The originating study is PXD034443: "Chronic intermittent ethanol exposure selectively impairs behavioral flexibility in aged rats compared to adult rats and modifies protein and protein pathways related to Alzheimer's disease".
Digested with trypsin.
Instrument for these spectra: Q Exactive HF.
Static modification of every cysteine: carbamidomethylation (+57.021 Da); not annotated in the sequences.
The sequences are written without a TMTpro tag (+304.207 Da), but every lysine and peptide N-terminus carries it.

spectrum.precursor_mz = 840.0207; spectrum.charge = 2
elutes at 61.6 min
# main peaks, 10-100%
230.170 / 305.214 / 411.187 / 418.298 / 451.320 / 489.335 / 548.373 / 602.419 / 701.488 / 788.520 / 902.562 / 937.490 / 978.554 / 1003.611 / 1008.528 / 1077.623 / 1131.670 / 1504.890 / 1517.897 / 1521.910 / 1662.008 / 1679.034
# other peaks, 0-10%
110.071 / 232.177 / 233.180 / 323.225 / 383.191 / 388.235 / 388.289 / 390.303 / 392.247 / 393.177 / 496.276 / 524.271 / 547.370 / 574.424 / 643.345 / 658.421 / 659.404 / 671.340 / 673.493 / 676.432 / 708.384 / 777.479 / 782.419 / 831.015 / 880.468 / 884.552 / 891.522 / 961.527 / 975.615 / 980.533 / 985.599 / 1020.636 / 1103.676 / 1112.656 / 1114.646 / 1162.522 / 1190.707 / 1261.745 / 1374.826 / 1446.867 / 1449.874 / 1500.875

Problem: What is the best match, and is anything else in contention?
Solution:
  LALVSNTQPK (confidence 99%)

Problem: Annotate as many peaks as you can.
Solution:
* 548.37 = y2
* 1679.03 = parent
* 602.42 = b3
* 701.49 = b4
* 489.34 = b2
* 418.30 = b1
* 1131.67 = b8
* 978.55 = y6
* 305.21 = intact tag
* 1003.61 = b7
* 788.52 = b5
* 902.56 = b6
* 1077.62 = y7
* 451.32 = y1
* 777.48 = y4
* 390.30 = a1
* 1261.75 = y9
* 891.52 = y5
* 659.40 = y3-17
* 1190.71 = y8
* 676.43 = y3
* 1103.68 = a8
* 831.02 = parent-18^2
* 985.60 = b7-18
* 658.42 = y3-18
* 574.42 = a3
* 961.53 = y6-17
* 884.55 = b6-18
* 673.49 = a4
* 975.62 = a7
* 1114.65 = b8-17